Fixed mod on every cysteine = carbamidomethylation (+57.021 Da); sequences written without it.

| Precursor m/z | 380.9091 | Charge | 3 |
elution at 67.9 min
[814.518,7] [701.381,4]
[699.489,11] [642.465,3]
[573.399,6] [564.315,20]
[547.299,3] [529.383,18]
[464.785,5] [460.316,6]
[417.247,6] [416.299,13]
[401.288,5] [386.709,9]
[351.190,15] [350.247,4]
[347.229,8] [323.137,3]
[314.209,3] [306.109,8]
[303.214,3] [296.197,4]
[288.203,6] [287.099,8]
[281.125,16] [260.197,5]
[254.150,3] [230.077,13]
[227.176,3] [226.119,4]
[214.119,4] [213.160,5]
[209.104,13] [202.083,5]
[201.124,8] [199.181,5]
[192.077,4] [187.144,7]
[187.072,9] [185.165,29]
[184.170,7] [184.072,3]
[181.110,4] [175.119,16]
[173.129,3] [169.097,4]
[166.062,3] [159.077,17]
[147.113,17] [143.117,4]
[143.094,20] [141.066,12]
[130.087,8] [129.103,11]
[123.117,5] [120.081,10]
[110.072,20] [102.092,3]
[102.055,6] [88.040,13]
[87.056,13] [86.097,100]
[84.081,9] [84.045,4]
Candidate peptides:
  LVNDGLIIRK (near certain)
Share of listed intensity explained: 45%
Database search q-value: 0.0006
Protein's organism: Caenorhabditis elegans
Precursor neutral mass: 1139.705 Da
Order not fixed by the main ion series: L1-V2
Ion assignments:
[814.518,7][y7] [701.381,4][?]
[699.489,11][y6] [642.465,3][y5]
[573.399,6][?] [564.315,20][?]
[547.299,3][?] [529.383,18][y4]
[464.785,5][y8²⁺] [460.316,6][?]
[417.247,6][?] [416.299,13][y3]
[401.288,5][?] [386.709,9][?]
[351.190,15][?] [350.247,4][y6²⁺]
[347.229,8][?] [323.137,3][?]
[314.209,3][?] [306.109,8][?]
[303.214,3][y2] [296.197,4][?]
[288.203,6][?] [287.099,8][internal NDG]
[281.125,16][?] [260.197,5][?]
[254.150,3][?] [230.077,13][?]
[227.176,3][?] [226.119,4][?]
[214.119,4][?] [213.160,5][b2]
[209.104,13][?] [202.083,5][?]
[201.124,8][?] [199.181,5][?]
[192.077,4][?] [187.144,7][?]
[187.072,9][?] [185.165,29][a2]
[184.170,7][?] [184.072,3][?]
[181.110,4][?] [175.119,16][?]
[173.129,3][?] [169.097,4][?]
[166.062,3][?] [159.077,17][?]
[147.113,17][y1] [143.117,4][?]
[143.094,20][?] [141.066,12][?]
[130.087,8][y1-NH3] [129.103,11][y1-H2O]
[123.117,5][?] [120.081,10][?]
[110.072,20][?] [102.092,3][?]
[102.055,6][?] [88.040,13][imm. D]
[87.056,13][imm. N] [86.097,100][imm. L/I]
[84.081,9][imm. K-NH3] [84.045,4][?]

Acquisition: Organisms in this study: Caenorhabditis elegans and Homo sapiens. The peptides result from digestion with trypsin. Note that the data were acquired on Q Exactive HF with HCD fragmentation.